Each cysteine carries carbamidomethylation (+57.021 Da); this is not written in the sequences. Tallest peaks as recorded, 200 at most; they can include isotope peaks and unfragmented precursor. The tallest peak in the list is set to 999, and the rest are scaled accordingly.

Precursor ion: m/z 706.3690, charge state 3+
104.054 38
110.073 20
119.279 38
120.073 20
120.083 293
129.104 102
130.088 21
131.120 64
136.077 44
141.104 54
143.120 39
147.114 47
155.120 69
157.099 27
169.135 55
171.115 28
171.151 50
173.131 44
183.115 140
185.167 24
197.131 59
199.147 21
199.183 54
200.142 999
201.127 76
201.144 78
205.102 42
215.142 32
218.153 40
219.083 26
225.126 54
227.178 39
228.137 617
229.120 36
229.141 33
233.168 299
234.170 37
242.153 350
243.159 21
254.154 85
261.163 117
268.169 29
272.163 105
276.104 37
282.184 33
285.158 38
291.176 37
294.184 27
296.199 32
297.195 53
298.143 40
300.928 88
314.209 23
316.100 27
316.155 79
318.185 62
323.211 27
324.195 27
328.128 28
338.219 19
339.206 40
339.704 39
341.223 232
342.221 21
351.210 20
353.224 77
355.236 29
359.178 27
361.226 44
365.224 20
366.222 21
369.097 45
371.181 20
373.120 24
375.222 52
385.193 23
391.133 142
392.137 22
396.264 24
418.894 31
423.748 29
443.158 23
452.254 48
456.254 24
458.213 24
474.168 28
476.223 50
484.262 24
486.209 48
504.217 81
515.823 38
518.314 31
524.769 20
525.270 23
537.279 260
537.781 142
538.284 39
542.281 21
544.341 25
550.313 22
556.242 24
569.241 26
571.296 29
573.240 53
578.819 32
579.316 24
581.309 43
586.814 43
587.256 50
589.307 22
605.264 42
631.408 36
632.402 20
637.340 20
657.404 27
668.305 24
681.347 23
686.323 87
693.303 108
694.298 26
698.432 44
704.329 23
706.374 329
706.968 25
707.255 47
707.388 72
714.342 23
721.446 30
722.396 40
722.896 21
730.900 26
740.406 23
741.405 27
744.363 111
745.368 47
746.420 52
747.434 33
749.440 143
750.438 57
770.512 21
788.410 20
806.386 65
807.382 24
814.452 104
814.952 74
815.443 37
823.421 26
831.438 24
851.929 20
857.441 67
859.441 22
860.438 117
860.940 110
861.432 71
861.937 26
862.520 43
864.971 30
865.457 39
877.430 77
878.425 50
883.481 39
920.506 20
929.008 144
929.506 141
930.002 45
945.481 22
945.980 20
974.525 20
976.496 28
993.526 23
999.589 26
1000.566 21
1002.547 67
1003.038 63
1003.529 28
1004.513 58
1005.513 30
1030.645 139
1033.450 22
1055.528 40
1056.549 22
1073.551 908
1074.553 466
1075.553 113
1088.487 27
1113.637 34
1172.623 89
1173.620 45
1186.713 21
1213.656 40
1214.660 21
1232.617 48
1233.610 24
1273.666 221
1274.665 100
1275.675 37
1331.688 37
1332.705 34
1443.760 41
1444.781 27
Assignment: NLIDSMGITVPVALHLDHGD, 0.99
Modifications: none; Calculated mass: 2116.0623 Da; Share of listed intensity explained: 50%; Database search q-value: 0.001; Observed mass: 2116.085 Da; Order not fixed by the main ion series: N1-L2, S5-M6, G7-I8, H18-D20
Matched peaks: y3 +HGD at 328.13 | y4 +D at 443.16 | y5 +L at 556.24 | y6 +H at 693.30 | y7 +L at 806.39 | y8 +A at 877.43 | y9 +V at 976.50 | y10 +P at 1073.55 | y10²⁺ at 537.28 | y11 +V at 1172.62 | y11²⁺ at 586.81 | y12 +T at 1273.67 | y12²⁺ at 637.34 | y14 +GI at 1443.76 | y14²⁺ at 722.40 | y16²⁺ +SM at 831.44 | b2 +NL at 228.14 | b3 +I at 341.22 | b4 +D at 456.25 | b9 at 945.48 | y10-H2O at 1055.53 | b3-H2O at 323.21 | b3-NH3 at 324.20 | b5-H2O at 525.27 | a2 at 200.14 | parent³⁺ at 706.37 | internal GI-CO at 143.12 | internal VP-CO at 169.14 | internal GI at 171.12 | internal TV-CO at 173.13 | internal TV-H2O at 183.12 | internal VP at 197.13 | internal LI-CO at 199.18 | internal TV at 201.13 | internal IT at 215.14 | internal SM at 219.08 | internal LI at 227.18 | internal ID at 229.12 | internal GIT-H2O at 254.15 | internal PVA at 268.17 | internal GIT at 272.16 | internal SMG at 276.10 | internal VPV at 296.20 | internal IDS-H2O at 298.14 | internal ITV at 314.21 | internal IDS at 316.16 | internal DSMG at 391.13 | internal PVALH at 518.31 | imm M at 104.05 | imm H at 110.07 | a2 M+1 at 201.14 | b2 M+1 at 229.14 | internal DSMG M+1 at 392.14 | y10²⁺ M+1 at 537.78 | y10²⁺ M+2 at 538.28 | y14²⁺ M+1 at 722.90 | y7 M+1 at 807.38 | y10 M+1 at 1074.55 | y10 M+2 at 1075.55 | y11 M+1 at 1173.62 | y12 M+1 at 1274.67 | y12 M+2 at 1275.68

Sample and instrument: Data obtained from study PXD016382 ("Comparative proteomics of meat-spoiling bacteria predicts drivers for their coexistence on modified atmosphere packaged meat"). Peptides were produced with trypsin as the protease. The instrument was Q Exactive HF-X, and the fragmentation method was HCD.